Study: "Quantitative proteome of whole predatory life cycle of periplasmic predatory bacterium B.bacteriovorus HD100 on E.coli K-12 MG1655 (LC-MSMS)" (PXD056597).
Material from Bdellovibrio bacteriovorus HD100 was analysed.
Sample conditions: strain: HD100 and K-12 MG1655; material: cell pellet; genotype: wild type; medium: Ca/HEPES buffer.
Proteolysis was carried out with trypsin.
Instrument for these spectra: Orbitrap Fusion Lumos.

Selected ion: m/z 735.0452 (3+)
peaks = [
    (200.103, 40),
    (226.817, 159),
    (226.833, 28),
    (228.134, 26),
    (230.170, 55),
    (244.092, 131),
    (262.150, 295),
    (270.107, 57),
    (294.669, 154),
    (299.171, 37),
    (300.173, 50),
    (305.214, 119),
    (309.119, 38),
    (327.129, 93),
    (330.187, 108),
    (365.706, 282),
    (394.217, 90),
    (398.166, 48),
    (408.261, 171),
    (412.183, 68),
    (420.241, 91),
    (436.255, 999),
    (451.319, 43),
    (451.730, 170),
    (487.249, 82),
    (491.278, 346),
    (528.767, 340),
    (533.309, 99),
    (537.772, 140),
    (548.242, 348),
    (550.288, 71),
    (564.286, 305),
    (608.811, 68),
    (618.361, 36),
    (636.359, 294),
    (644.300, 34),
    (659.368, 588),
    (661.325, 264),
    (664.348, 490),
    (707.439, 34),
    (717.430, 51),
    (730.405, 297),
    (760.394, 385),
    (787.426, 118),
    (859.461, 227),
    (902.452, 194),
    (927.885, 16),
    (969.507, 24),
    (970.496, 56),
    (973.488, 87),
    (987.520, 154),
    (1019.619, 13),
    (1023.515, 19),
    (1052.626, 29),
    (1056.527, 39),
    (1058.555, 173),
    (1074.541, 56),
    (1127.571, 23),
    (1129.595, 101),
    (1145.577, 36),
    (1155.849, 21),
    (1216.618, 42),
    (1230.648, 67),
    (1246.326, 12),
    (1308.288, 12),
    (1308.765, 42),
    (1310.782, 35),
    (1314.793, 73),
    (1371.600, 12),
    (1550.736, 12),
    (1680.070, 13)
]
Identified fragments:
y2 +SR	262.150
y5 +GND	548.242
y6 +L	661.325
y7 +V	760.394
y8 +V	859.461
y9 +Q	987.520
y10 +A	1058.555
y11 +A	1129.595
y12 +T	1230.648
b1 +[TMTpro]-D	420.241
b2 +A	491.278
b4 +PA	659.368
b5 +A	730.405
b6 +G	787.426
b7 +D	902.452
b8 +A	973.488
b9 +T	1074.541
b10 +A	1145.577
b11 +A	1216.618
y6-NH3	644.300
y9-H2O	969.507
y9-NH3	970.496
b9-H2O	1056.527
b10-H2O	1127.571
int(AQ)	200.103
int(QV)	228.134
int(AGD)	244.092
int(AQV)	299.171
int(PAAGD)	412.183
intact tag	305.214
Peptide matches:
- [TMTpro]-DAPAAGDATAAQVVLGNDSR, probability 0.99
Mods: a TMTpro tag on the N-terminus
Monoisotopic mass: 2202.1201 Da
From protein: Cell wall surface anchor family protein (Bd2582, Q6MK32)
Position in protein: 488-507
Organism: Bdellovibrio bacteriovorus
Measured neutral mass: 2202.114 Da
Order not fixed by the main ion series: P3-A4, G16-D18, S19-R20